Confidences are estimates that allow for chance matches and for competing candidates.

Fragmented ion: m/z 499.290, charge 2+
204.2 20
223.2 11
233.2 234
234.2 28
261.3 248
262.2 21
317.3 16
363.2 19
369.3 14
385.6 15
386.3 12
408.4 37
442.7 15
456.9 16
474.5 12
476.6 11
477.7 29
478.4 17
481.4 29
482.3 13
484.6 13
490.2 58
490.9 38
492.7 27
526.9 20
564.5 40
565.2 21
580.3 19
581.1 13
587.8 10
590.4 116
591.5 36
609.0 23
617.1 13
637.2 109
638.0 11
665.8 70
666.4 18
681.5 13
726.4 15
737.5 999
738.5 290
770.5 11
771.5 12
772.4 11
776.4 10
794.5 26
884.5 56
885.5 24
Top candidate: IFFSSVIGK, confident
Modified residues: none; Intensity explained: 72%; Observed mass: 996.565 Da
Explained peaks:
204.2 20 ?
223.2 11 ?
233.2 234 a2
234.2 28 ?
261.3 248 b2
262.2 21 ?
317.3 16 ?
363.2 19 ?
369.3 14 ?
385.6 15 ?
386.3 12 ?
408.4 37 b3
442.7 15 ?
456.9 16 ?
474.5 12 ?
476.6 11 ?
477.7 29 ?
478.4 17 ?
481.4 29 ?
482.3 13 ?
484.6 13 ?
490.2 58 ?
490.9 38 ?
492.7 27 ?
526.9 20 ?
564.5 40 b5-H2O
565.2 21 ?
580.3 19 ?
581.1 13 ?
587.8 10 ?
590.4 116 y6
591.5 36 y6 iso1
609.0 23 ?
617.1 13 ?
637.2 109 ?
638.0 11 ?
665.8 70 ?
666.4 18 ?
681.5 13 ?
726.4 15 ?
737.5 999 y7
738.5 290 y7 iso1
770.5 11 ?
771.5 12 ?
772.4 11 ?
776.4 10 ?
794.5 26 b7
884.5 56 y8
885.5 24 y8 iso1

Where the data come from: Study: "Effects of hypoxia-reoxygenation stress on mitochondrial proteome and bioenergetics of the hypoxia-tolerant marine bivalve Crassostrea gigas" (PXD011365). Species: Magallana gigas. Digested with trypsin. Fragments were measured at unit resolution, so match them within 0.5 m/z.